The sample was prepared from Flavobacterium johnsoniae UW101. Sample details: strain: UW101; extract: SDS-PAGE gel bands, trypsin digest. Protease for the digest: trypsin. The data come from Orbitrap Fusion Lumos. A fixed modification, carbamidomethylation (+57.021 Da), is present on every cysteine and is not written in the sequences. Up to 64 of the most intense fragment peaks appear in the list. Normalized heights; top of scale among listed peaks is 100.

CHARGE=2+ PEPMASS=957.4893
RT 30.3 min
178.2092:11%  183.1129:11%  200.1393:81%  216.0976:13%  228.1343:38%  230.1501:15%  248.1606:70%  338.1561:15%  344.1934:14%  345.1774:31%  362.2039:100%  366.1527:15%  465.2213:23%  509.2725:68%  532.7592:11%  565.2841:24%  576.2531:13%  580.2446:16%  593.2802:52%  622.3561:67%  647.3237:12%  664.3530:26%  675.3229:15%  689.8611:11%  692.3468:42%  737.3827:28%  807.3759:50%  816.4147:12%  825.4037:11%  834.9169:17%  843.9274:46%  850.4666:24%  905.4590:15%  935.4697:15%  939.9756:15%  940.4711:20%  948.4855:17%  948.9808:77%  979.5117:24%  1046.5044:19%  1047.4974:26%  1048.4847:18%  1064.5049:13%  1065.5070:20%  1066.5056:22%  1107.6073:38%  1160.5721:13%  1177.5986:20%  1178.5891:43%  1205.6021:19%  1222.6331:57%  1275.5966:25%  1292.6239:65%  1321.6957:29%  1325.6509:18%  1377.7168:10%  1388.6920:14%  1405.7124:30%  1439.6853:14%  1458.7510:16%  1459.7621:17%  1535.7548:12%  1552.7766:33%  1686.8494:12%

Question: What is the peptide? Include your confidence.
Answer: NIGGNHVDKELDLFNTK, probability 99%

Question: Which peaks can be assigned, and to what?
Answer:
200.1393,a2
216.0976,int NT
228.1343,b2
230.1501,y2-H2O
248.1606,y2
344.1934,y3-H2O
345.1774,y3-NH3
362.2039,y3
366.1527,int GGNH
509.2725,y4
532.7592,b10^2
565.2841,a6
576.2531,b6-NH3
593.2802,b6
622.3561,y5
664.3530,a7
675.3229,b7-NH3
692.3468,b7
737.3827,y6
807.3759,b8
825.4037,b15-NH3^2
834.9169,y15-H2O^2
843.9274,y15^2
850.4666,y7
935.4697,b9
948.4855,p-H2O^2
948.9808,p-NH3^2
979.5117,y8
1046.5044,b10-H2O
1064.5049,b10
1107.6073,y9
1160.5721,b11-NH3
1177.5986,b11
1205.6021,y10-NH3
1222.6331,y10
1275.5966,b12-NH3
1292.6239,b12
1321.6957,y11
1377.7168,a13
1388.6920,b13-NH3
1405.7124,b13
1458.7510,y12
1459.7621,y12 iso1
1535.7548,b14-NH3
1552.7766,b14
1686.8494,y15

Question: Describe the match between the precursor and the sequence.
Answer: Error in ppm: -0.1 (calculated m/z 957.4894).

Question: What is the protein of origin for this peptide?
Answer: Uncharacterized protein (Fjoh_0601, A5FMD1), residues 457 to 473.

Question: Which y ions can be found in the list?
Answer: y2, y3, y4, y5, y6, y7, y8, y9, y10, y11, y12 and y15.